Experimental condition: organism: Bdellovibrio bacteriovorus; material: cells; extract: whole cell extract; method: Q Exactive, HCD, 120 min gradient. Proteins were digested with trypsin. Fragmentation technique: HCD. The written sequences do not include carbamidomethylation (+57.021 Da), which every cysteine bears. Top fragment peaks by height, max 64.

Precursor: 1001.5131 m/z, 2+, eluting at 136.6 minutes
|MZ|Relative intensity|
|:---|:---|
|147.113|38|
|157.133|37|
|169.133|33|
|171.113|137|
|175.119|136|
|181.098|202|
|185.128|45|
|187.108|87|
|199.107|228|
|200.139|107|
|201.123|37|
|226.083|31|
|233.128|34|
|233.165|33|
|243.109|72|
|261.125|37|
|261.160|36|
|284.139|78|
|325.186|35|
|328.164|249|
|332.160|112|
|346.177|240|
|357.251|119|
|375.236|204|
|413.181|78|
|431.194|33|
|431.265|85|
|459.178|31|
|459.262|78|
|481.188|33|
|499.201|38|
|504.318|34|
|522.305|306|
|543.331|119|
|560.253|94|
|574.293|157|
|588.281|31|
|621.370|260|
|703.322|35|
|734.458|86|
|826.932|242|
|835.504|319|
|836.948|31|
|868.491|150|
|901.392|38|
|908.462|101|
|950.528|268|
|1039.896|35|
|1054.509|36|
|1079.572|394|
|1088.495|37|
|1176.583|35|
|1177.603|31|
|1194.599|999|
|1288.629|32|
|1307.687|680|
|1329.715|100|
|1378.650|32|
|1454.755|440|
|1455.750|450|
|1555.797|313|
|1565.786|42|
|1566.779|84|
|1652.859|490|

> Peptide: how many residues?
Residues: 17.

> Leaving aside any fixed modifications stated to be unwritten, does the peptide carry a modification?
No, there is none to report.

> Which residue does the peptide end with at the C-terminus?
R, that is, arginine.

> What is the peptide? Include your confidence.
VSYPTFLDEDTIVFSLR (prob. 99%)

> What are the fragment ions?
171.113: int(PT-CO)
175.119: y1
181.098: int(PT-H2O)
187.108: b2
199.107: int(PT)
201.123: int(SL)
233.128: int(YP-CO)
233.165: int(FL-CO)
261.125: int(YP)
261.160: int(FL)
328.164: int(PTF-H2O)
332.160: b3-H2O
346.177: int(PTF)
375.236: y3
459.262: int(PTFL)
522.305: y4
621.370: y5
734.458: y6
826.932: y14++
835.504: y7
908.462: y15++
950.528: y8
1079.572: y9
1176.583: y10-H2O
1194.599: y10
1307.687: y11
1454.755: y12
1455.750: y12 isotope
1555.797: y13
1652.859: y14